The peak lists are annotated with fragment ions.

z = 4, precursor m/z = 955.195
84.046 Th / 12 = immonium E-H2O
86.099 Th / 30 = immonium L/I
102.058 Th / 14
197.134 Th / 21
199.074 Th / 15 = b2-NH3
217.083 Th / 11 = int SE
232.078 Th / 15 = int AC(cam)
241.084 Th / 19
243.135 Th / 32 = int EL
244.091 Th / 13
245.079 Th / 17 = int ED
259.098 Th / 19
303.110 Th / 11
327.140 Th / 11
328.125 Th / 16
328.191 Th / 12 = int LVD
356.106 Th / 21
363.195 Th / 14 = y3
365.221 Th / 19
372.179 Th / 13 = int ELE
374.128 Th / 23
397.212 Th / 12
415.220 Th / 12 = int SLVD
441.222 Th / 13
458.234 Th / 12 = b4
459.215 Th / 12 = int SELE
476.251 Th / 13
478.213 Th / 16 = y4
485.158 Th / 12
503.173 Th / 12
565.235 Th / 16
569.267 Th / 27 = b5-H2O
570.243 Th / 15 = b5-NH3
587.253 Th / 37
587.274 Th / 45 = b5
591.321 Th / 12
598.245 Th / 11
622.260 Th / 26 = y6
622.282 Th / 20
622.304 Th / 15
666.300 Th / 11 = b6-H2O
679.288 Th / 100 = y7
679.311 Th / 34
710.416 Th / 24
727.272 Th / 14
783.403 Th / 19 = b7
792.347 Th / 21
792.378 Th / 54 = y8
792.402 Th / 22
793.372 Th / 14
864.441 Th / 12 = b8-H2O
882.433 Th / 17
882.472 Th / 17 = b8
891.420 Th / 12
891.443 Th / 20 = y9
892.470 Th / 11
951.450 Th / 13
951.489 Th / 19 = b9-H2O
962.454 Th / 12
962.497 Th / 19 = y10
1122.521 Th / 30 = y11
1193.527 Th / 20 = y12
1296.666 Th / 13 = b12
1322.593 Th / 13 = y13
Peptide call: QSELEPVVSLVDVLEEDEELENEAC(cam)AVLGGSDSEK
Confidence: fairly high
Not ruled out: none found
Modified residues: carbamidomethylation on C25 | Theoretical neutral mass: 3816.7623 Da | Cleavages seen: 15 of 34 | Source protein: Putative E3 ubiquitin-protein ligase UBR7 (UBR7, Q8N806) | Protein positions: 11-45 | Protein's organism: Homo sapiens | Neutral mass: 3816.751 Da

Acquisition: Taxonomy: Homo sapiens. Sample conditions: material: induced pluripotent stem cells; strain: 32R1-P32. enzyme=trypsin. Measured on TripleTOF 5600.